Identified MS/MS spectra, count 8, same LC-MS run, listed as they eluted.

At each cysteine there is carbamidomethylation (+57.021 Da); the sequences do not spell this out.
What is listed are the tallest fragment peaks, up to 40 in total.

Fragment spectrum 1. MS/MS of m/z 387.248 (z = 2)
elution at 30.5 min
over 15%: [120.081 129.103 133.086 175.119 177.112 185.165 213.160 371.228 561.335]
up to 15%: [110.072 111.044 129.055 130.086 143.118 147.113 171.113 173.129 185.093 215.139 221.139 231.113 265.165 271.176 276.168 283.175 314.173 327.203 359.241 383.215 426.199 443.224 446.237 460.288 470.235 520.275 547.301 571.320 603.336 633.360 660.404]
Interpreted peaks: [(175.12, "y1 +R"), (359.24, "y3 +AL"), (460.29, "y4 +T"), (561.34, "y5 +T"), (660.40, "y6 +V"), (213.16, "b2 +LV"), (271.18, "y2-NH3"), (185.17, "a2")]
ID: LVTTALR
Match confidence: 99%
Other candidates: none
Molecular formula: C34H64N10O10
Theoretical neutral mass: 772.4807 Da
Measured neutral mass: 772.481 Da

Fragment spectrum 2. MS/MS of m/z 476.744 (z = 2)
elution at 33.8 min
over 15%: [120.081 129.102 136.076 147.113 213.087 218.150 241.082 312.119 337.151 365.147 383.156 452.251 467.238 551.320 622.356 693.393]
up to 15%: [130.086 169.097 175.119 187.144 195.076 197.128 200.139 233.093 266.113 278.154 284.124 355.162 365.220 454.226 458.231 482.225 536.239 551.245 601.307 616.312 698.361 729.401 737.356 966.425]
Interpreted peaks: [(147.11, "y1 +K"), (218.15, "y2 +A"), (365.22, "y3 +F"), (452.25, "y4 +S"), (551.32, "y5 +V"), (622.36, "y6 +A"), (693.39, "y7 +A"), (129.10, "y1-H2O"), (130.09, "y1-NH3"), (200.14, "y2-H2O"), (120.08, "Imm-F")]
ID: [Carbamyl]-TDAAVSFAK
Match confidence: 90%
Other candidates: none
Molecular formula: C41H65N11O15
Theoretical neutral mass: 951.4662 Da
Measured neutral mass: 951.473 Da

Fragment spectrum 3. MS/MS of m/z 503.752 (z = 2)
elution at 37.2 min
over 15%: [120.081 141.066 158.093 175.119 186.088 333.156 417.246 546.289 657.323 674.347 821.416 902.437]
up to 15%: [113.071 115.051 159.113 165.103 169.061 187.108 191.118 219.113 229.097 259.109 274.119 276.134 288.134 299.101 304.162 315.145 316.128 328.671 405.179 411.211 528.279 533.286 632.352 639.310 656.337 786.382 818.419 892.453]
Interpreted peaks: [(175.12, "y1 +R"), (304.16, "y2 +Q[Deamidated]"), (417.25, "y3 +L"), (546.29, "y4 +E"), (674.35, "y5 +Q"), (821.42, "y6 +F"), (411.21, "y6 2+"), (892.45, "y7 +A"), (186.09, "b2 +NA"), (333.16, "b3 +F"), (528.28, "y4-H2O"), (656.34, "y5-H2O"), (657.32, "y5-NH3"), (328.67, "y5-H2O 2+"), (169.06, "b2-NH3"), (315.15, "b3-H2O"), (316.13, "b3-NH3"), (158.09, "a2"), (191.12, "internal-AF-CO"), (219.11, "internal-AF"), (276.13, "internal-FQ"), (405.18, "internal-FQE"), (120.08, "Imm-F")]
ID: NAFQELQ[Deamidated]R
Match confidence: 99%
Other candidates: none
Molecular formula: C43H67N13O15
Theoretical neutral mass: 1005.4880 Da
Measured neutral mass: 1005.489 Da

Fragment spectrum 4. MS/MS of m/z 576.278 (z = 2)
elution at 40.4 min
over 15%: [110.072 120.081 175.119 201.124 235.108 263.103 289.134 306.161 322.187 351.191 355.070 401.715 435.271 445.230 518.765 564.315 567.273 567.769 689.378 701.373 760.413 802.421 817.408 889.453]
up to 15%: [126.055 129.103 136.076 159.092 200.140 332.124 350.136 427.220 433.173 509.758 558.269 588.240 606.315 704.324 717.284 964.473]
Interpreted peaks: [(175.12, "y1 +R"), (322.19, "y2 +F"), (435.27, "y3 +I"), (564.32, "y4 +E"), (701.37, "y5 +H"), (351.19, "y5 2+"), (802.42, "y6 +T"), (401.72, "y6 2+"), (889.45, "y7 +S"), (445.23, "y7 2+"), (518.77, "y8 2+ +F"), (263.10, "b2 +DF"), (350.14, "b3 +S"), (588.24, "b5 +TH"), (717.28, "b6 +E"), (509.76, "y8-H2O 2+"), (332.12, "b3-H2O"), (433.17, "b4-H2O"), (235.11, "a2"), (567.27, "precursor-H2O 2+"), (567.77, "precursor-NH3 2+"), (110.07, "Imm-H"), (120.08, "Imm-F")]
ID: DFSTHEIFR
Match confidence: 99%
Other candidates: none
Molecular formula: C52H74N14O16
Theoretical neutral mass: 1150.5407 Da
Measured neutral mass: 1150.541 Da

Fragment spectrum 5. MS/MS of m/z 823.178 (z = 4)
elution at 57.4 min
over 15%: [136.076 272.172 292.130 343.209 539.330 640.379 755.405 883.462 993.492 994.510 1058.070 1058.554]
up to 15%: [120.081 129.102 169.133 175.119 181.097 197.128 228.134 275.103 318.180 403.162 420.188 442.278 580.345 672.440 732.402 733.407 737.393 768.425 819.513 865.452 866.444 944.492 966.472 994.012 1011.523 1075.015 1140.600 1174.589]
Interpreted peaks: [(175.12, "y1 +R"), (272.17, "y2 +P"), (343.21, "y3 +A"), (442.28, "y4 +V"), (539.33, "y5 +P"), (640.38, "y6 +T"), (755.41, "y7 +D"), (883.46, "y8 +Q"), (1011.52, "y9 +Q"), (1174.59, "y10 +Y"), (672.44, "b6"), (819.51, "b7 +F"), (944.49, "b15 2+"), (737.39, "y7-H2O"), (865.45, "y8-H2O"), (866.44, "y8-NH3"), (169.13, "internal-PV-CO"), (197.13, "internal-PV"), (228.13, "internal-VQ"), (292.13, "internal-QY"), (420.19, "internal-QYQ"), (120.08, "Imm-F"), (136.08, "Imm-Y")]
ID: KLGLLFFPYLHQDWEVQYQQDTPVAPR selected as M+1
Match confidence: 90%
Other candidates: none
Molecular formula: C156H226N38O41
Theoretical neutral mass: 3287.6768 Da
Measured neutral mass: 3288.683 Da (M+1 peak)

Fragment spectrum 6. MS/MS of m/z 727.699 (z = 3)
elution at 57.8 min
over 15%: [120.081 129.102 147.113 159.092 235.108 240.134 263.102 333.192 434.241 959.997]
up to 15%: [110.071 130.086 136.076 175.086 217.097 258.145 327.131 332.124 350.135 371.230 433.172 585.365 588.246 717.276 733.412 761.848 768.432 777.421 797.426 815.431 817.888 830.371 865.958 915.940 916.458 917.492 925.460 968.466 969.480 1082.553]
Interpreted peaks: [(147.11, "y1 +K"), (333.19, "y2 +W"), (434.24, "y3 +T"), (797.43, "y12 2+"), (865.96, "y13 2+ +H"), (960.00, "y15 2+ +ST"), (263.10, "b2 +DF"), (350.14, "b3 +S"), (588.25, "b5 +TH"), (717.28, "b6 +E"), (830.37, "b7 +I"), (817.89, "b13 2+"), (129.10, "y1-H2O"), (130.09, "y1-NH3"), (332.12, "b3-H2O"), (433.17, "b4-H2O"), (915.94, "b15-H2O 2+"), (235.11, "a2"), (110.07, "Imm-H"), (120.08, "Imm-F"), (159.09, "Imm-W")]
ID: DFSTHEIFRMEQLLTWK
Match confidence: 99%
Other candidates: none
Molecular formula: C100H149N25O28S
Theoretical neutral mass: 2180.0725 Da
Measured neutral mass: 2180.075 Da

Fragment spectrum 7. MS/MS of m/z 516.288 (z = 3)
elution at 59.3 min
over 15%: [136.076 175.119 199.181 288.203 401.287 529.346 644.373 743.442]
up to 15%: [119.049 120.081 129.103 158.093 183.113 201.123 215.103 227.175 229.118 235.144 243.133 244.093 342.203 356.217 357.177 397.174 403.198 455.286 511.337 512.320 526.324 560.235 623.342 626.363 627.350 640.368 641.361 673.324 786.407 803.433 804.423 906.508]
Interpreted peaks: [(175.12, "y1 +R"), (288.20, "y2 +L"), (401.29, "y3 +L"), (529.35, "y4 +Q"), (644.37, "y5 +D"), (743.44, "y6 +V"), (906.51, "y7 +Y"), (227.18, "b2 +LL"), (356.22, "b3 +E"), (455.29, "b4 +V"), (526.32, "b5 +A"), (158.09, "y1-NH3"), (511.34, "y4-H2O"), (512.32, "y4-NH3"), (626.36, "y5-H2O"), (627.35, "y5-NH3"), (623.34, "b6-H2O"), (786.41, "b7-H2O"), (199.18, "a2"), (201.12, "internal-EV-CO"), (215.10, "internal-VD"), (229.12, "internal-EV"), (243.13, "internal-LE"), (244.09, "internal-DQ"), (342.20, "internal-LEV"), (357.18, "internal-DQL"), (136.08, "Imm-Y")]
ID: LLEVAN[Deamidated]YVDQLLR
Match confidence: 95%
Other candidates: none
Molecular formula: C70H115N17O22
Theoretical neutral mass: 1545.8403 Da
Measured neutral mass: 1545.842 Da

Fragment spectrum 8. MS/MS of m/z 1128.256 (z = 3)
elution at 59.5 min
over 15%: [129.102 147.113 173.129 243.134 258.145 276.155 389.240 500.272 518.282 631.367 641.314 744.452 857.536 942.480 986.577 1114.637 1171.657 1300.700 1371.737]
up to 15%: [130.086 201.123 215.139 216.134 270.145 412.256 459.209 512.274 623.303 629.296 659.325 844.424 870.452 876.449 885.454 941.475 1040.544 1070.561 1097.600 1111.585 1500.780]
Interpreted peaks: [(147.11, "y1 +K"), (276.16, "y2 +E"), (389.24, "y3 +L"), (518.28, "y4 +E"), (631.37, "y5 +L"), (744.45, "y6 +L"), (857.54, "y7 +L"), (986.58, "y8 +E"), (1114.64, "y9 +Q"), (1171.66, "y10 +G"), (1300.70, "y11 +E"), (1371.74, "y12 +A"), (1500.78, "y13 +E"), (201.12, "b2 +TV"), (659.33, "b6"), (942.48, "b9 +PVS"), (885.45, "b17 2+"), (129.10, "y1-H2O"), (130.09, "y1-NH3"), (258.15, "y2-H2O"), (500.27, "y4-H2O"), (1097.60, "y9-NH3"), (270.15, "b3-H2O"), (512.27, "b5-H2O"), (641.31, "b6-H2O"), (876.45, "b17-H2O 2+"), (173.13, "a2"), (215.14, "internal-LE-CO"), (216.13, "internal-SK"), (243.13, "internal-LE"), (412.26, "internal-PVSK"), (459.21, "internal-SLEE"), (629.30, "internal-PDM[Oxidation]GLV")]
ID: TVSLEEPVSKPDM[Oxidation]GLVALEAEGQELLLELEK
Match confidence: 99%
Other candidates: none
Molecular formula: C148H248N34O53S
Theoretical neutral mass: 3381.7477 Da
Measured neutral mass: 3381.746 Da

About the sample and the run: The biological source of the sample is Homo sapiens. Enzyme: trypsin. Fragmentation used: HCD.